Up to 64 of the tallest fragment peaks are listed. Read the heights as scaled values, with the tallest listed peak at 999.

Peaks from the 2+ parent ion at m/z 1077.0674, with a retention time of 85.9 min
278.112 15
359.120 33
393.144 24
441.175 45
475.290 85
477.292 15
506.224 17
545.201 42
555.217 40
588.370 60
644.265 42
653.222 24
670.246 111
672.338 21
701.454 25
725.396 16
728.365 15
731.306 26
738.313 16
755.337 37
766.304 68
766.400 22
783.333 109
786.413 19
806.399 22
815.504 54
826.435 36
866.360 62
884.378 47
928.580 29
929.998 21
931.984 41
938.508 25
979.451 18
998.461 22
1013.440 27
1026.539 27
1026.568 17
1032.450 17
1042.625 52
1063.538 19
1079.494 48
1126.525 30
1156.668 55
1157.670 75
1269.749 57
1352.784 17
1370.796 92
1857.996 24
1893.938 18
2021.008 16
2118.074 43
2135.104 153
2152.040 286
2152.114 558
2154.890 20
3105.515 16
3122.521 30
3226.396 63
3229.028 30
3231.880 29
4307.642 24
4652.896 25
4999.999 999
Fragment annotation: 475.290 is y4+, 588.370 is y5+ +I, 701.454 is y6+ +L, 815.504 is y7+ +N, 928.580 is y8+ +L, 1042.625 is y9+ +N, 1156.668 is y10+ +N, 1269.749 is y11+ +L, 1370.796 is y12+ +T, 938.508 is y16++, 278.112 is b2+ +NY, 441.175 is b3+ +Y, 555.217 is b4+ +N, 670.246 is b5+ +D, 783.333 is b6+ +I, 884.378 is b7+ +T, 1893.938 is b16+, 1352.784 is y12-H2O+, 1857.996 is y16-H2O+, 929.998 is y16-NH3++, 653.222 is b5-NH3+, 766.304 is b6-NH3+, 866.360 is b7-H2O+, 979.451 is b8-H2O+, 755.337 is a6+, 506.224 is int. YNDI, 1157.670 is y10+ 13C
Ranked matches:
1. NYYNDITLNNLNLINTLK (prob. 99%)
PTMs: none | Calculated monoisotopic mass: 2152.1164 Da | Mass error: +1.8 ppm | Bonds covered: 14 of 17 | Neutral mass: 2152.120 Da

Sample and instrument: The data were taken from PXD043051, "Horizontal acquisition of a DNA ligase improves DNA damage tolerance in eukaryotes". The sample was prepared from Adineta vaga. Digestion: trypsin. Instrument of acquisition: timsTOF Pro.